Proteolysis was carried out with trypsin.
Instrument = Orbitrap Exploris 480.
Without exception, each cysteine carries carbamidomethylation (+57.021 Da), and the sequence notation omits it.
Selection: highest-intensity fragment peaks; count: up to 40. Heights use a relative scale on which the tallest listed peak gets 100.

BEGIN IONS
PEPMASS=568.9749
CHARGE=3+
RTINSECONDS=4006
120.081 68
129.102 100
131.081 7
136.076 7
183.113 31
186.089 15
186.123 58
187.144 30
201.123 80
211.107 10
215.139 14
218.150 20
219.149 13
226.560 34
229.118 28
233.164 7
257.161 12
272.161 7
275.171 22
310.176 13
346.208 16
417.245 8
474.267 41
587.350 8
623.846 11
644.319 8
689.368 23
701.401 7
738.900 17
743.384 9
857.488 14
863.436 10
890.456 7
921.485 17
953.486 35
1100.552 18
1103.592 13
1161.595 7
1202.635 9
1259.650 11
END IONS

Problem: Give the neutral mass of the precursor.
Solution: Multiplying (m/z − 1.00728) by 3 gives a neutral mass of 1703.903 Da.

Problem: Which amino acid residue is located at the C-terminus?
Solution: A = alanine.

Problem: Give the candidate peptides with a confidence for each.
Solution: EVVMNRLEFLGAAGKA 99%

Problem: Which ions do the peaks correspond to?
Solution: 218.150 = y2, 275.171 = y3, 346.208 = y4, 417.245 = y5, 474.267 = y6, 587.350 = y7, 623.846 = y12++, 689.368 = y13++, 738.900 = y14++, 229.118 = b2, 257.161 = y3-H2O, 211.107 = b2-H2O, 310.176 = b3-H2O, 953.486 = b8-H2O, 1100.552 = b9-H2O, 201.123 = a2, 186.123 = internal GK, 120.081 = immonium F

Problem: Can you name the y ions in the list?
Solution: y2, y3, y4, y5, y6, y7, y12, y13 and y14.

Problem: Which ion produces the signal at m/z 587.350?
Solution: m/z: 587.350 | Ion: y7 | Description: the last 7 residues (LGAAGKA), charge 1+

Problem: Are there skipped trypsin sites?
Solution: The missed-cleavage count is 2, with no cut after R6 and K15.

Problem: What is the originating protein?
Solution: Fructose-1,6-bisphosphate aldolase, class II (Ferpe_0489, H9UAT4), residues 296 to 311.